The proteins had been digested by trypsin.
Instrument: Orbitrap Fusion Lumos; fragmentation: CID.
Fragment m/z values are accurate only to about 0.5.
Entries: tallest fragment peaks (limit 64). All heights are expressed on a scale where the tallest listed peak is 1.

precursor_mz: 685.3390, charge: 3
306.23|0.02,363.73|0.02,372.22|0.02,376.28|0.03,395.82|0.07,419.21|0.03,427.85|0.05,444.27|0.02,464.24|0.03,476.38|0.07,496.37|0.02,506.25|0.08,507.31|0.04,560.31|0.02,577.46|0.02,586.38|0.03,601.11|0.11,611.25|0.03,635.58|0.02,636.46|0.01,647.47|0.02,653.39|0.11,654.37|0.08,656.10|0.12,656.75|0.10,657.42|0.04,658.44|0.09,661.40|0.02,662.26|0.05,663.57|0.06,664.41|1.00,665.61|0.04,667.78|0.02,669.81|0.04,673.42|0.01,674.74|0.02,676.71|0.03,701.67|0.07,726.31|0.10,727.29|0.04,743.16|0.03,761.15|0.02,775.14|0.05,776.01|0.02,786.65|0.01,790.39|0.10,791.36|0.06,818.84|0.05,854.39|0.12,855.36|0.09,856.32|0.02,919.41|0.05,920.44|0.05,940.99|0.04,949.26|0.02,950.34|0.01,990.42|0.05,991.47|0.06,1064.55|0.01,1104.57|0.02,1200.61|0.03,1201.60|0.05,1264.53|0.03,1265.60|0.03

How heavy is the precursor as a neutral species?
(m/z − 1.00728) × 3 = 2052.995 Da.

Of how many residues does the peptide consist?
15 residues.

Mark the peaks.
419.21 y3 +PFR, 506.25 y4 +S, 653.39 y5 +F, 790.39 y6 +H, 395.82 y6(2+), 919.41 y7 +E, 990.42 y8 +A, 1200.61 y10 +PL, 601.11 y10(2+), 664.41 y11(2+) +Q, 464.24 b2 +[TMT6plex]-SF, 611.25 b3 +M[Oxidation], 726.31 b4 +D, 854.39 b5 +Q, 1064.55 b7 +PL, 1264.53 b9 +AE, 656.10 y11-H2O(2+), 727.29 b4 isotope, 791.36 y6 isotope

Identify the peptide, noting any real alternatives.
1) [TMT6plex]-SFM[Oxidation]DQPLAEHFSPFR (0.99)

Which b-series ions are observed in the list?
b2, b3, b4, b5, b7 and b9.

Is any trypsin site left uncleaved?
Missed sites: 0.

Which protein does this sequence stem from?
S-phase kinase-associated protein 2 (SKP2, Q13309), residues 168 to 182.